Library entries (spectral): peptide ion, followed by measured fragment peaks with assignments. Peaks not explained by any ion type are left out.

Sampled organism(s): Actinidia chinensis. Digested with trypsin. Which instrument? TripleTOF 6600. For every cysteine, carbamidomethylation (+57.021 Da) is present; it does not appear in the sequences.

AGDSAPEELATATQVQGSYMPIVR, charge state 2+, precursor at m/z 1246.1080
1449.748	0.85 y13;
1378.727	1.00 y12;
1277.660	0.69 y11;
1149.607	0.62 y10;
1113.507	0.23 b12;
1050.540	0.92 y9;
1045.537	0.46 y19++;
941.430	0.69 b10;
922.474	0.77 y8;
870.393	0.54 b9;
865.458	0.23 y7;
778.428	0.31 y6;
757.291	0.23 b8;
628.258	0.19 b7;
615.370	0.23 y5;
540.265	0.69 PEELA internal;
484.325	0.92 y4;
402.164	0.23 b5
How sure: 0.99